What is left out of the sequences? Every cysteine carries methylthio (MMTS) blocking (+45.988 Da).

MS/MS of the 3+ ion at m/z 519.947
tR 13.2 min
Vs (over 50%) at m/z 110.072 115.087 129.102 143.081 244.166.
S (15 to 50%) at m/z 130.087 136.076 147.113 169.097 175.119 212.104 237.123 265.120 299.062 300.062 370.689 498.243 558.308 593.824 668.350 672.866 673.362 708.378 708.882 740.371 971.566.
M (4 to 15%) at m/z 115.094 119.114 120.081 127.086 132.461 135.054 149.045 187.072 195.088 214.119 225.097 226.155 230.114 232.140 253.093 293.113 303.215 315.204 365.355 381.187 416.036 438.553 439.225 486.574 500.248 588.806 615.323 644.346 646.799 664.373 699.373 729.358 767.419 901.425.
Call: AAAGTAGSGDKVVSAAPK
P(correct): 0.99
Chemical formula: C65H112N20O24; Calculated mass: 1556.8158 Da; Intensity explained: 51%; Bonds covered: 9 of 17; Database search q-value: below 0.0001; From protein: Zinc finger RNA-binding protein (LOC103516226, A0A3Q0JC22); Taxon: Diaphorina citri; Residues the ladder does not order: S8-A15
Interpreted peaks:
147.113: y(1)+
244.166: y(2)+
315.204: y(3)+
558.308: y(12)++
593.824: y(13)++
644.346: y(14)++
672.866: y(15)++
708.378: y(16)++
143.081: b(2)+
214.119: b(3)+
500.248: b(7)+
129.102: y(1)-H2O+
130.087: y(1)-NH3+
226.155: y(2)-H2O+
699.373: y(16)-H2O++
115.087: a(2)+
212.104: int(AGT-H2O)
230.114: int(AGT)
673.362: y(15)++ 13C
708.882: y(16)++ 13C

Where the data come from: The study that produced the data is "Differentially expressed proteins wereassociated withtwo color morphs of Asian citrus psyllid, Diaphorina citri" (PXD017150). The sample was obtained from Diaphorina citri. The protein sample was treated with trypsin for digestion. MS instrument: Q Exactive.